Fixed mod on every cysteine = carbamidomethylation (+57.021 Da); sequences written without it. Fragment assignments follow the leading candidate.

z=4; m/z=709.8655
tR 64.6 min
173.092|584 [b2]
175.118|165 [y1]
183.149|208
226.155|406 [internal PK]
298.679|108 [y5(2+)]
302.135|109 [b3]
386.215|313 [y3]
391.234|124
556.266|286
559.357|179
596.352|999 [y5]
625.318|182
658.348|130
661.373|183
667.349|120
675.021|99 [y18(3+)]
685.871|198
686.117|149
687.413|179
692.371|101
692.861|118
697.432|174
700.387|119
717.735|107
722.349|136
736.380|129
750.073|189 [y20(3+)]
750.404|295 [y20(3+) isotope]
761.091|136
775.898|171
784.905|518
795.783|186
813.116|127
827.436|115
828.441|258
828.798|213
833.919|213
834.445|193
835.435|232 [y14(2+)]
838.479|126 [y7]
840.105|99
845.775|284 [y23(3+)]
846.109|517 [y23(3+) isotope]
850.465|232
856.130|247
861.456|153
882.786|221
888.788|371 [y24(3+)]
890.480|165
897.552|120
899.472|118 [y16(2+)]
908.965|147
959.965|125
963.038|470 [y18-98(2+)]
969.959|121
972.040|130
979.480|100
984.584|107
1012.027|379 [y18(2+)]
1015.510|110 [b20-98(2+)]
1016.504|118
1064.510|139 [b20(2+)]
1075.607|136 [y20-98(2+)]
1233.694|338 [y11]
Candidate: TAEGTEPKPQGAIRS[Phospho]PQGLELPLPNR (90%)
Modifications: phosphorylation on S15; Theoretical neutral mass: 2835.4280 Da; Error: +1.7 ppm; Share of listed intensity explained: 48%; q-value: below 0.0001; Neutral mass: 2835.433 Da

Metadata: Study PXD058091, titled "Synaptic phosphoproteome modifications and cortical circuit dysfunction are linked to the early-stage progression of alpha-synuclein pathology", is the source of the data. The sample comes from Mus musculus. Recorded for this sample: strain: C57; material: sensorimotor cortex homogenate; treatment: alpha-synuclein preformed fibrils; time: 3 months post-injection; extract: phosphopeptide enrichment (PolyMAC). The proteins were cleaved with trypsin. Which instrument and fragmentation? Orbitrap Fusion Lumos and HCD.